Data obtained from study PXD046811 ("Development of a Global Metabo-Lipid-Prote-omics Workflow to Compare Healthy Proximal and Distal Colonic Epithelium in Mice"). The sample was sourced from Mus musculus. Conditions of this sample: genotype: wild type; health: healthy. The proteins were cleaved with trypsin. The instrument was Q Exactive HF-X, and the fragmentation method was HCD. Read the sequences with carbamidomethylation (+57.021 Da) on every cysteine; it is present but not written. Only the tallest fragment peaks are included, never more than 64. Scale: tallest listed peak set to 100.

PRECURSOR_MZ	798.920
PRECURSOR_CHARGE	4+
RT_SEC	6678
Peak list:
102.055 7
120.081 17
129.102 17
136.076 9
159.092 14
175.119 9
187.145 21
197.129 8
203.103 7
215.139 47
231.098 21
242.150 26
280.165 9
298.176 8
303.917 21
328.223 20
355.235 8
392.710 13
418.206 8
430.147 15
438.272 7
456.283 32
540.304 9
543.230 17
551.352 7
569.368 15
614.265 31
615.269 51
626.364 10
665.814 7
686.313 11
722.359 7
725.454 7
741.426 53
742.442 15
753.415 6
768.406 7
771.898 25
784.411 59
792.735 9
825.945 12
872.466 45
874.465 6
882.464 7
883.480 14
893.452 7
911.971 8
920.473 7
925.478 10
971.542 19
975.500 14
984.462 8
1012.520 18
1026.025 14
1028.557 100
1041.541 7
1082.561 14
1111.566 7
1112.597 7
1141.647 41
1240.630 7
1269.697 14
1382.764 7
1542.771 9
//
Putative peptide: EKCEAAKEALEALVPVTIEVEVPFDLHR - highly likely
Molecular formula: C142H230N36O45S
Explained intensity: 25%
Backbone bonds with an ion: 10 of 27
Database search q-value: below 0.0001
Source protein: Vigilin (Hdlbp, Q8VDJ3)
Residues: 958-985
Neutral mass: 3191.651 Da
Order taken from the database: E1-A12, P15-T17, P23-H27
Ions assigned: 102.055 a1; 120.081 imm(F); 175.119 y1; 280.165 internal-PVT-H2O; 298.176 internal-PVT; 392.710 y6++; 540.304 internal-PVTIE; 665.814 b12++; 722.359 b13++; 768.406 y13-H2O++; 771.898 b14++; 784.411 y6; 825.945 y14++; 883.480 y7; 911.971 b17-NH3++; 920.473 b17++; 1012.520 y8; 1041.541 b19++; 1082.561 b20-NH3++; 1240.630 y10; 1542.771 b14
Likely also present: TLLQIGVMPLLNER/2 at m/z 798.96, with 215.139 b2; 328.223 b3; 418.206 y3; 456.283 b4; 569.368 b5; 725.454 b7; 741.426 y6; 872.466 y7; 1028.557 y9; 1269.697 y11